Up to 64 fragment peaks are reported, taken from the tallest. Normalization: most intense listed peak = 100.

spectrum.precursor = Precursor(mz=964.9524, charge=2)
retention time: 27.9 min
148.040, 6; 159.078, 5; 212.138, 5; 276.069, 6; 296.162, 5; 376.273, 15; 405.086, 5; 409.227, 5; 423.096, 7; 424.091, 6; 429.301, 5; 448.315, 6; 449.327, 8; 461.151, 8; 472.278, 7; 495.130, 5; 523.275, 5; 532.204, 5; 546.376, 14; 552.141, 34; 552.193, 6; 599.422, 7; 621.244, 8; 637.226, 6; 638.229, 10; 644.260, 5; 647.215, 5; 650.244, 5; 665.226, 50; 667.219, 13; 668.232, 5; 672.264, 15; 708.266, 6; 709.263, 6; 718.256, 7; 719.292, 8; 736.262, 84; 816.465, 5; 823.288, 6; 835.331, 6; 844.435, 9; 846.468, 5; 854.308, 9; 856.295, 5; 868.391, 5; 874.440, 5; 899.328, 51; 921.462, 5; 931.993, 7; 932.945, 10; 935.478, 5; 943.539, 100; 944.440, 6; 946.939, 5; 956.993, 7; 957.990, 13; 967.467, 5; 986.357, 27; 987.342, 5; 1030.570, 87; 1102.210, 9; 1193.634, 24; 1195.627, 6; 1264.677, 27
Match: DC(+57.02)M(+15.99)ELAYSPDNAVAK(+229.16)
Assignment confidence: high, 99%
Calculated monoisotopic mass: 1927.8859 Da | Mass error: +2.3 ppm | Explained intensity: 70% | Protein: Uncharacterized protein (HaLaN_03678, A0A699YL27) | Order not shown by the fragments: D1-C2, P9-A12, V13-A14
Matched peaks: 276.069 b2; 376.273 y1; 405.086 b3-H2O; 423.096 b3; 429.301 y2-H2O; 472.278 y7++; 546.376 y3; 552.141 b4; 637.226 a5; 647.215 b5-H2O; 665.226 b5; 672.264 b6-CH4SO; 708.266 a6; 718.256 b6-H2O; 736.262 b6; 835.331 b7-CH4SO; 899.328 b7; 932.945 precursor-CH4SO++; 943.539 y7; 986.357 b8; 1030.570 y8; 1193.634 y9; 1264.677 y10

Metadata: Sample conditions: organism: Haematococcus pluvialis; material: extracellular vesicles from culture medium; treatment: high light (350 µmol/m2/s) and sodium acetate (45 mM) stress; extract: exosome protein extraction kit, tryptic peptides; method: TMT labelling, HPLC fractionation, LC-MS/MS. Digestion: trypsin.